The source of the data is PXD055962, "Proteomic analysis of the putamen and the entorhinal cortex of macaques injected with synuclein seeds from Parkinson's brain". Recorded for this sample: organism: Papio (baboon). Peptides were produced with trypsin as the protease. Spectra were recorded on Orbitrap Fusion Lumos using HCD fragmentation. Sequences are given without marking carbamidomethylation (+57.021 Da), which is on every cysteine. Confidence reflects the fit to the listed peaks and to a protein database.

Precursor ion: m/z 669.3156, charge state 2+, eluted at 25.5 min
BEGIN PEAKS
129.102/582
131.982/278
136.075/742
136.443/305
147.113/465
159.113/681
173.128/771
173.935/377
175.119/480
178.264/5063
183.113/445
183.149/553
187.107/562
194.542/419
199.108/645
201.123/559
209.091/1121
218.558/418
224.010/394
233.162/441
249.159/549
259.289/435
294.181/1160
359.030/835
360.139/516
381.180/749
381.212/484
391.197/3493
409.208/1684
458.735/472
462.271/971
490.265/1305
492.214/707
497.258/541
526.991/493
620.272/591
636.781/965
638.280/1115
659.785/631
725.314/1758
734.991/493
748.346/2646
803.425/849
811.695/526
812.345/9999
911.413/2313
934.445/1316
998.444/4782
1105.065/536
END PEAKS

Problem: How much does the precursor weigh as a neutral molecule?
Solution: Neutral mass: 1336.617 Da; formula: (m/z − 1.00728) × 2.

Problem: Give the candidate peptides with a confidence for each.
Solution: EPISVSSEQM[Oxidation]SK
Match confidence: high

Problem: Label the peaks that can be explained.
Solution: y1 147.113, y3 381.180, y5 638.280, y6 725.314, y7 812.345, y8 911.413, y9 998.444, y1-18 129.102, y4-17 492.214, y5-18 620.272, y7-64 748.346, y9-64 934.445, b2-18 209.091, b4-18 409.208, a2 199.108, int. SV-28 159.113, int. IS-28 173.128, int. IS-18 183.113, int. SV 187.107, int. IS 201.123

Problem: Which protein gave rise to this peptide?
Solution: Carbonic anhydrase (CA2, A0A096NDF1, Papio anubis), residues 213 to 224.